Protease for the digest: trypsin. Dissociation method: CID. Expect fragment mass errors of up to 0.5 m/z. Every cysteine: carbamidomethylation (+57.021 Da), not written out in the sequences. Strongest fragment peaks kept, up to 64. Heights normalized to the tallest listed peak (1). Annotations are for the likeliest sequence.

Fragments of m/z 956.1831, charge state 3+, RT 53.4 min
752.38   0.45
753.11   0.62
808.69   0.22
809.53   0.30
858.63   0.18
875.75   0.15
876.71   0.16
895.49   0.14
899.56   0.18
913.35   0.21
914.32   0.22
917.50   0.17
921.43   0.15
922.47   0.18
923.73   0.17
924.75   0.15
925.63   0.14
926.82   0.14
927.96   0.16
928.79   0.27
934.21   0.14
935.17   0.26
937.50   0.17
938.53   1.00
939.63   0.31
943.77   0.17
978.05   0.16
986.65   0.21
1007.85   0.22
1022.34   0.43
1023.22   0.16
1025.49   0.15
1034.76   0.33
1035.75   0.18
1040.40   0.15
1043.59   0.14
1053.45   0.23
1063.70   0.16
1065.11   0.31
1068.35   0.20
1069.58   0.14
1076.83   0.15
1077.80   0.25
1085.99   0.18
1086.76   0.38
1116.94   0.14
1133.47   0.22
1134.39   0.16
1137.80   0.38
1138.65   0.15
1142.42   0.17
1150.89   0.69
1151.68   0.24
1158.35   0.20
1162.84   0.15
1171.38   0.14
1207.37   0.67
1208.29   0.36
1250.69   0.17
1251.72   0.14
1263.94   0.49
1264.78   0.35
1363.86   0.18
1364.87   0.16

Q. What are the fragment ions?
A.
- y12++, 752.38
- y14++, 858.63
- y15++, 922.47
- y16++, 986.65
- y17++, 1022.34
- y18++, 1085.99
- y19++, 1150.89
- y20++, 1207.37
- y21++, 1263.94
- b9, 895.49
- b12, 1250.69
- b13, 1363.86
- b20++, 1137.80
- b12 iso1, 1251.72
- b13 iso1, 1364.87

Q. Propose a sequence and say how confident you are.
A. AGLVLLEQAQQVLPFHQTYHVGYVR [99%]

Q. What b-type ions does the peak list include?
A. b9, b12, b13 and b20.

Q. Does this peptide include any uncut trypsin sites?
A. It has none.

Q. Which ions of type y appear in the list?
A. y12, y14, y15, y16, y17, y18, y19, y20 and y21.

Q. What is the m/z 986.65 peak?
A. m/z 986.65 is y16++: the last 16 residues (QQVLPFHQTYHVGYVR), charge 2+.